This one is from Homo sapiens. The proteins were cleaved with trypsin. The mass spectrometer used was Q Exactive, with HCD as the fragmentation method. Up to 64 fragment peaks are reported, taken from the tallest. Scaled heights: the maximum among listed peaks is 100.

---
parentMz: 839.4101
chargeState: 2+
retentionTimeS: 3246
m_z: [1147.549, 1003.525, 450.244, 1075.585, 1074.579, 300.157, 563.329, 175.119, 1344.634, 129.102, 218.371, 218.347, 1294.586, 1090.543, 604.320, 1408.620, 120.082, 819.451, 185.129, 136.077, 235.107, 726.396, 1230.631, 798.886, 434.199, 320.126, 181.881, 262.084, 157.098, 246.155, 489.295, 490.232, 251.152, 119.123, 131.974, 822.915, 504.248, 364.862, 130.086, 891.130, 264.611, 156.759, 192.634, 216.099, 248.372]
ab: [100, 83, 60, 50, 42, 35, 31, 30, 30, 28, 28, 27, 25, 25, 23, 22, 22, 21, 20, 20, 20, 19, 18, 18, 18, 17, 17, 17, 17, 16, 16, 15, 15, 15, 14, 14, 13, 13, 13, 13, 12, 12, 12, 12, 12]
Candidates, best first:
  GVINM(ox)GSYNYLGFAR (0.99)
PTMs: oxidation on M5
Molecular formula: C75H112N20O22S
Monoisotopic mass: 1676.7981 Da
Intensity explained: 38%
Bonds covered: 9 of 14
Protein match: Serine palmitoyltransferase 2 (SPTLC2, O15270)
Observed mass: 1676.806 Da
Order not fixed by the main ion series: G1-V2, G6-N9, G12-F13
Peak labels: 1147.55 is y_10 | 450.24 is y_4 | 563.33 is y_5 | 175.12 is y_1 | 1344.63 is y_12-64 | 129.10 is a_2 | 1294.59 is y_11 | 1408.62 is y_12 | 120.08 is imm(F) | 136.08 is imm(Y) | 726.40 is y_6 | 157.10 is b_2 | 246.16 is y_2